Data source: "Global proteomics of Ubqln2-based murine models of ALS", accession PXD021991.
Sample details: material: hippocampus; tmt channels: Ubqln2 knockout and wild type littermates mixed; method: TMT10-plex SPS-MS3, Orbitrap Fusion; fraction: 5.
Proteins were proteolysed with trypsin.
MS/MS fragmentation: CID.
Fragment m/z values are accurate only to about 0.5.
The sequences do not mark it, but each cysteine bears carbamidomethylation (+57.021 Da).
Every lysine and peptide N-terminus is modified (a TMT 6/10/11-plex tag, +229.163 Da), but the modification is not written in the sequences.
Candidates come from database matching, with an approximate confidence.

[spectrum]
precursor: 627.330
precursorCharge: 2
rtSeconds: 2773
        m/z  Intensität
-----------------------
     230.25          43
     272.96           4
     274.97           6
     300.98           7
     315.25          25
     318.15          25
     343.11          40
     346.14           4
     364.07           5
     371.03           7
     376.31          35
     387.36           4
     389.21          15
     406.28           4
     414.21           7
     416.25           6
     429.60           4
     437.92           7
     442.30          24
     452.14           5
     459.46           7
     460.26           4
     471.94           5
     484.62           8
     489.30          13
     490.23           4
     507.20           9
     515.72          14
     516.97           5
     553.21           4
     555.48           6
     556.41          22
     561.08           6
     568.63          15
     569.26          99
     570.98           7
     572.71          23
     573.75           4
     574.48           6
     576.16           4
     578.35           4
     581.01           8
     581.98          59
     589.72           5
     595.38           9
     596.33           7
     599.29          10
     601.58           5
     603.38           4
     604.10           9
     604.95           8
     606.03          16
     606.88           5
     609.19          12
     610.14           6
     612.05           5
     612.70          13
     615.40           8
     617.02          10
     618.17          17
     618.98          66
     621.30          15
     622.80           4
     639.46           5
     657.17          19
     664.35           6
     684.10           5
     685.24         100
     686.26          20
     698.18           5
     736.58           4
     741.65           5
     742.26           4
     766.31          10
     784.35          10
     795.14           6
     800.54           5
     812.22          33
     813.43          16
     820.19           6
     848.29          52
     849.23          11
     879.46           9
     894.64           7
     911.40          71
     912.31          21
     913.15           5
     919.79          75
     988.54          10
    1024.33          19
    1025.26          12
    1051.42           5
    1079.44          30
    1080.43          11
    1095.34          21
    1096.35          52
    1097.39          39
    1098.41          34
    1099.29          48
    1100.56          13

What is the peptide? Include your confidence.
LVNEYACR [99%]

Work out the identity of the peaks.
- y3, 406.28
- y4, 569.26
- y5, 698.18
- y6, 812.22
- y7, 911.40
- b1, 343.11
- b2, 442.30
- b3, 556.41
- b4, 685.24
- b5, 848.29
- b7, 1079.44
- y2-NH3, 318.15
- a1, 315.25
- a2, 414.21
- parent-H2O++, 618.17
- b4 13C, 686.26
- b5 13C, 849.23
- y7 13C, 912.31
- b7 13C, 1080.43

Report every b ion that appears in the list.
b1, b2, b3, b4, b5 and b7.